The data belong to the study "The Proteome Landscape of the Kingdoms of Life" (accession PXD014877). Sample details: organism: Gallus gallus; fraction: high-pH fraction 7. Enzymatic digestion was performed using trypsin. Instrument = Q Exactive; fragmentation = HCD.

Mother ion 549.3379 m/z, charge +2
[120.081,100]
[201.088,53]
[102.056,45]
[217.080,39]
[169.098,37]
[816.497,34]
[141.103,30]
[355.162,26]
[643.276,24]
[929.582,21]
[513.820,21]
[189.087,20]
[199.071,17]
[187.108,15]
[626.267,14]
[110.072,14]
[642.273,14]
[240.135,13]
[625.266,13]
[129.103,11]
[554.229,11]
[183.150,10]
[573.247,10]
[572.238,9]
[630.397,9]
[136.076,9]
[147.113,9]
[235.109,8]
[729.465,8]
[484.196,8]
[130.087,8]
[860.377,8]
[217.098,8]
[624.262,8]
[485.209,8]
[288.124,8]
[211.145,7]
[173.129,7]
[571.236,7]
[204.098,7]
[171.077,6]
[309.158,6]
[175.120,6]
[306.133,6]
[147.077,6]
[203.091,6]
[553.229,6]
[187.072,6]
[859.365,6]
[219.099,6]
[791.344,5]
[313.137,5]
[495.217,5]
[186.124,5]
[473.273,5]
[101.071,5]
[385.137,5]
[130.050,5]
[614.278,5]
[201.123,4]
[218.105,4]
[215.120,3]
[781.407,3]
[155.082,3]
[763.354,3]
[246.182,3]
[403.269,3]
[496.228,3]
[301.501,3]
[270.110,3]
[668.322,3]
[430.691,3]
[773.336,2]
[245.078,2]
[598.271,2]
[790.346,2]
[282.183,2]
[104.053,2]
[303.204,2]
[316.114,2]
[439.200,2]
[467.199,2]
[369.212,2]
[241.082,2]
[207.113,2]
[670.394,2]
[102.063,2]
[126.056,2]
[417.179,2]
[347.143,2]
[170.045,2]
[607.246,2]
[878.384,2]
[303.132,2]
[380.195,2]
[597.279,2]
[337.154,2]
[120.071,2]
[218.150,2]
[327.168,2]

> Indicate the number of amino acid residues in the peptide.
10 residues long.

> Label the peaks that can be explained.
147.113 is y1+ +K; 218.150 is y2+ +A; 403.269 is y3+ +K[Carbamidomethyl]; 630.397 is y5+ +NL; 729.465 is y6+ +V; 816.497 is y7+ +S; 929.582 is y8+ +L; 513.820 is y9++ +P; 169.098 is b2+ +AP; 282.183 is b3+ +L; 369.212 is b4+ +S; 129.103 is y1-H2O+; 130.087 is y1-NH3+; 201.123 is y2-NH3+; 141.103 is a2+

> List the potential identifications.
APLSVNLK[Carbamidomethyl]AK 90%

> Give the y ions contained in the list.
y1, y2, y3, y5, y6, y7, y8 and y9.

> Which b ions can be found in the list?
b2, b3 and b4.